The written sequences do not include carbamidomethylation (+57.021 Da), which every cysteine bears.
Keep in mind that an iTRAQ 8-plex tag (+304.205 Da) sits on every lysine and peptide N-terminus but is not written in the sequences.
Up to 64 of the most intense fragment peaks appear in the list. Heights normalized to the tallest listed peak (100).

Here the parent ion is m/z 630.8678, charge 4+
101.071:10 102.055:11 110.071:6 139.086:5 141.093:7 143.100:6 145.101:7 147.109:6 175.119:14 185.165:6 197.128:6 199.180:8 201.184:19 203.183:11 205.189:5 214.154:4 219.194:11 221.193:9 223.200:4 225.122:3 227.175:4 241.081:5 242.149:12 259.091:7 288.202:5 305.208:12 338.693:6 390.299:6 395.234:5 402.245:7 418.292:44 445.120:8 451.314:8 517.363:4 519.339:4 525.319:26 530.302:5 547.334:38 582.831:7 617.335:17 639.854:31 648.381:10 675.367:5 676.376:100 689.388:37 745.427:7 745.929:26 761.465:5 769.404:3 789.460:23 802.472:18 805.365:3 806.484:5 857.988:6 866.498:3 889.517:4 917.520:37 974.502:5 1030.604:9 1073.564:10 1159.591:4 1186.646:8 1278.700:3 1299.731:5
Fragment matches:
101.071: Q immonium
102.055: E immonium
175.119: y1
199.180: internal-LI-CO
214.154: internal-LQ-CO
227.175: internal-LI
241.081: internal-EE-H2O
242.149: internal-LQ
259.091: internal-EE
288.202: y2
305.208: cleaved tag
390.299: a1
402.245: y3
418.292: b1
519.339: a2
525.319: y6^2+
530.302: y4
547.334: b2
582.831: y7^2+
617.335: y5
639.854: y8^2+
648.381: a3
676.376: b3
689.388: y9^2+
745.929: y10^2+
761.465: a4
789.460: b4
802.472: y11^2+
857.988: y12-NH3^2+
866.498: y12^2+
889.517: a5
917.520: b5
1030.604: b6
1278.700: y8
Assignment: IEELQLIVNDKSQNLR
Certainty: 0.99
Also possible: n/a
Modifications: only the fixed ones
Theoretical neutral mass: 2519.4533 Da
Cleavages seen: 15 of 15
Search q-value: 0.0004
Protein match: 26S proteasome regulatory subunit 8 (Psmc5, P62198)
Location: 28-43
Neutral mass: 2519.442 Da

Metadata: The sample material stems from Rattus rattus. The digest was prepared with trypsin. Spectra were acquired by HCD fragmentation; the instrument was LTQ Orbitrap Velos.